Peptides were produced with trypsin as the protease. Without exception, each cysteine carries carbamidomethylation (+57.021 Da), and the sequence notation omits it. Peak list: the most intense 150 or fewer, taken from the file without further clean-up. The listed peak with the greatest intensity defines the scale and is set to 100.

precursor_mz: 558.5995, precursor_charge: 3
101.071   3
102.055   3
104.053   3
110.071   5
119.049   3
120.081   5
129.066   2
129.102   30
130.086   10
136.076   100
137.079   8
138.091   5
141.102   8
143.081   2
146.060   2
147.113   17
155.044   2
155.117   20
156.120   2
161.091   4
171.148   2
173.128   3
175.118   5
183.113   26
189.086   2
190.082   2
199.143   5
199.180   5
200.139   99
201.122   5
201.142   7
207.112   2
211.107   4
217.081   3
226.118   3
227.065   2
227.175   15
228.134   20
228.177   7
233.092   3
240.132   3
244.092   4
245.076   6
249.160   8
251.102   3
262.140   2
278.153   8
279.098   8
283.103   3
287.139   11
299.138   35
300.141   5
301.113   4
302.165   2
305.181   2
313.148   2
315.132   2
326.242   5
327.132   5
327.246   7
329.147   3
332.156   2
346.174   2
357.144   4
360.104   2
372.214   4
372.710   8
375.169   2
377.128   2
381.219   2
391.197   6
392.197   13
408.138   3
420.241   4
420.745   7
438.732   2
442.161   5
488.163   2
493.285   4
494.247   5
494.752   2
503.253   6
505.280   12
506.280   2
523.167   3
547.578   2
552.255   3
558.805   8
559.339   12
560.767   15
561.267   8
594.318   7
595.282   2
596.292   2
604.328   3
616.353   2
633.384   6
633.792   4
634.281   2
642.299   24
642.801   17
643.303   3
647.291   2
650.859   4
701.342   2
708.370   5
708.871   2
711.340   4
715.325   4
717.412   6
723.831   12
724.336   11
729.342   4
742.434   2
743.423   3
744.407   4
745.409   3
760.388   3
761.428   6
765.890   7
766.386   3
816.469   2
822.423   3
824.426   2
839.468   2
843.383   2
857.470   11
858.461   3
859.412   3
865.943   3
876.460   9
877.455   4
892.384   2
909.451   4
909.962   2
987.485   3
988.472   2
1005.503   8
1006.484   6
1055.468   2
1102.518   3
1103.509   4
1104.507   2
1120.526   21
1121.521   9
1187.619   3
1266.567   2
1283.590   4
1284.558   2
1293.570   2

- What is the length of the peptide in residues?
  It contains 13 residues.

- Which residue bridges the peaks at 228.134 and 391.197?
  Peak-to-peak difference 163.063; matches tyrosine (Y), residue mass 163.063.

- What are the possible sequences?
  {"NLYYDEDQKLNMK": "99%"}

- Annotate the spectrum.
  immonium Q at 101.071, immonium E at 102.055, immonium M at 104.053, y1-H2O at 129.102, y1-NH3 at 130.086, immonium Y at 136.076, immonium Y isotope at 137.079, y1 at 147.113, a2 at 200.139, a2 isotope at 201.142, b2-NH3 at 211.107, int(DE-CO) at 217.081, int(DE-H2O) at 227.065, b2 at 228.134, int(DQ) at 244.092, int(DE) at 245.076, int(YD-CO) at 251.102, y2 at 278.153, int(YD) at 279.098, int(YY-CO) at 299.138, int(YY-CO) isotope at 300.141, int(YY) at 327.132, int(DED) at 360.104, y6-NH3++ at 372.710, y3-NH3 at 375.169, y6++ at 381.219, b3 at 391.197, y3 at 392.197, int(YDE) at 408.138, y7++ at 438.732, int(YYD) at 442.161, int(DEDQ) at 488.163, y8-H2O++ at 494.247, y8-H2O++ isotope at 494.752, y8++ at 503.253, y4 at 505.280, y4 isotope at 506.280, int(YDED) at 523.167, y9-NH3++ at 552.255, y9++ at 560.767, y9++ isotope at 561.267, y5-NH3 at 616.353, y10-NH3++ at 633.792, y10++ at 642.299, y10++ isotope at 642.801, y10++ 2nd isotope at 643.303, y11-NH3++ at 715.325, y11++ at 723.831, y11++ isotope at 724.336, y6-NH3 at 744.407, y6-NH3 isotope at 745.409, y6 at 761.428, y7 at 876.460, y8-H2O at 987.485, y8-NH3 at 988.472, y8 at 1005.503, y9-H2O at 1102.518, y9-NH3 at 1103.509, y9-NH3 isotope at 1104.507, y9 at 1120.526, y9 isotope at 1121.521, y10-NH3 at 1266.567, y10 at 1283.590

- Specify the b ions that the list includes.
  b2 and b3.

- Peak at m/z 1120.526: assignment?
  m/z 1120.526, ion y9, the last 9 residues (DEDQKLNMK), charge 1+.